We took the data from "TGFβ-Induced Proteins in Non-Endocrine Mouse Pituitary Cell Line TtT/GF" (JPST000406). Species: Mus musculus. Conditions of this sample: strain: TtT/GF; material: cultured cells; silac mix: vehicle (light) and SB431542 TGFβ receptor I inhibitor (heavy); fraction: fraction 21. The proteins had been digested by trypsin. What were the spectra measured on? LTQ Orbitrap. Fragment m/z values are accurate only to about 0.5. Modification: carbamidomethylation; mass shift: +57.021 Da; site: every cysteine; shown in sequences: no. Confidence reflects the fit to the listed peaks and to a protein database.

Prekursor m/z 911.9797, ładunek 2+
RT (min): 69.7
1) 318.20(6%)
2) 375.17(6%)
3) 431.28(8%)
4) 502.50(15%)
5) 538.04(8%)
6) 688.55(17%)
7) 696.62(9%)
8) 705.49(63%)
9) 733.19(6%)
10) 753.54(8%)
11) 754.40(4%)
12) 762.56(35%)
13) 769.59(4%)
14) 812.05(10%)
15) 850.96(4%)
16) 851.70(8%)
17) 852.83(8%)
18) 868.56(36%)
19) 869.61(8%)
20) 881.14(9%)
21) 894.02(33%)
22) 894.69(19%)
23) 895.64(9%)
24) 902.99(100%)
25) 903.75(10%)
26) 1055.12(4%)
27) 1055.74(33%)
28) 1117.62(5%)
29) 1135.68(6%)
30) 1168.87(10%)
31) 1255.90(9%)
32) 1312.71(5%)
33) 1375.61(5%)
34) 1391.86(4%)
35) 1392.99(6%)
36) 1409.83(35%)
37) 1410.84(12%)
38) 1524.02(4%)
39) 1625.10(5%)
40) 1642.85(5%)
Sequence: EAVNPGSLFGYSVALHR(+6.02), 99%
Modified residues: a heavy SILAC label on R17; Formula: C76[13C]6H125N23O24; Calculated mass: 1821.9469 Da; Mass error: -1.1 ppm; Matched intensity: 68%; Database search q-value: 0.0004; Order not fixed by the main ion series: E1-A2, F9-G10, S12-V13
Peak annotations:
902.99 → p-H2O++
705.49 → y13++
1409.83 → y13
762.56 → y14++
1055.74 → y9
688.55 → y6
502.50 → y4
1410.84 → y13 isotope
1168.87 → y10
812.05 → y15++
1255.90 → y11
696.62 → y13-H2O++
431.28 → y3
851.70 → y7
318.20 → y2
1135.68 → b11
1312.71 → y12
1642.85 → b16
1117.62 → b11-H2O
1625.10 → b16-H2O
1391.86 → y13-H2O
1524.02 → y14